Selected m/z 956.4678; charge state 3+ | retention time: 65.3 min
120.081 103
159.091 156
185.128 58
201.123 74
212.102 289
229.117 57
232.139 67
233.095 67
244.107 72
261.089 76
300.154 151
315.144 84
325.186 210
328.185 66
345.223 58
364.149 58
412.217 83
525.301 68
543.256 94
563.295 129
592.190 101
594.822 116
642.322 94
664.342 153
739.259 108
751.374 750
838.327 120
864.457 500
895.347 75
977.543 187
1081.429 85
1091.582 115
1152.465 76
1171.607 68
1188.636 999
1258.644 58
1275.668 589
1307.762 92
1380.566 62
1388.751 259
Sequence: MEDTDFVGWALDVLSPNLISTSMLGR
Reliability: 0.99
Modifications: none; Elemental formula: C126H199N31O41S2; Monoisotopic mass: 2866.3881 Da; Precursor mass error: -2.3 ppm; Backbone bonds with an ion: 19 of 25; Protein: Ribonuclease H2 subunit A (RNASEH2A, O75792); Position in protein: 83-108; Protein's organism: Homo sapiens
Fragment annotation: 232.139 y2; 345.223 y3; 563.295 y5; 664.342 y6; 751.374 y7; 864.457 y8; 977.543 y9; 1091.582 y10; 1188.636 y11; 594.822 y11^2; 1275.668 y12; 1388.751 y13; 261.089 b2; 592.190 b5; 739.259 b6; 838.327 b7; 895.347 b8; 1081.429 b9; 1152.465 b10; 1380.566 b12; 1171.607 y11-17; 1258.644 y12-17; 233.095 a2; 185.128 internal-AL; 201.123 internal-LS; 212.102 internal-PN; 229.117 internal-LD; 244.107 internal-GW; 300.154 internal-ALD; 315.144 internal-GWA; 325.186 internal-PNL; 328.185 internal-LDV; 364.149 internal-TDF; 412.217 internal-LSPN; 525.301 internal-PNLIS; 120.081 Imm-F; 159.091 Imm-W

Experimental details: Sampled organism(s): Homo sapiens. The sample: strain: HEK293; material: cells; extract: total proteome; method: SILAC labelling; fraction: 07. The proteins underwent trypsin digestion. Fragmentation was carried out by HCD.